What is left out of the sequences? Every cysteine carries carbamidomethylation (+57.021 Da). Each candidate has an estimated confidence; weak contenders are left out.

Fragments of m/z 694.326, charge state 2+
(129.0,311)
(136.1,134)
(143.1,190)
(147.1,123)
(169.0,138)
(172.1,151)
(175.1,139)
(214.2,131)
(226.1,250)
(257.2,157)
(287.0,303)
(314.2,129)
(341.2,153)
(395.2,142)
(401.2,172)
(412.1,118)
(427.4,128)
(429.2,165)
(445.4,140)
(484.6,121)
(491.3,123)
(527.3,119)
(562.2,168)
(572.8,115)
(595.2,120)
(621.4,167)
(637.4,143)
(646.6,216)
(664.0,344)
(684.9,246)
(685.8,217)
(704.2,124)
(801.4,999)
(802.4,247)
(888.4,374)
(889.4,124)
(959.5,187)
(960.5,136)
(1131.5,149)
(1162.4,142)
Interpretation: [Carbamyl]-VNGDASPAAAESGAK
Probability: 80%
Close rivals: -
Annotated peaks: 147.1 (y1); 491.3 (y5); 562.2 (y6); 704.2 (y8); 801.4 (y9); 888.4 (y10); 959.5 (y11); 1131.5 (y13); 143.1 (b1); 257.2 (b2); 314.2 (b3); 429.2 (b4); 412.1 (b4-NH3); 401.2 (y9++ or a4); 802.4 (y9 isotope); 889.4 (y10 isotope); 960.5 (y11 isotope)

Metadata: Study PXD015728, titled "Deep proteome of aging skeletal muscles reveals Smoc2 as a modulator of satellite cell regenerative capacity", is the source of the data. The analysed material came from Homo sapiens. For digestion, trypsin was used. Tandem mass spectra were obtained on Orbitrap Fusion Lumos. MS2 resolution: low (0.5 m/z tolerance).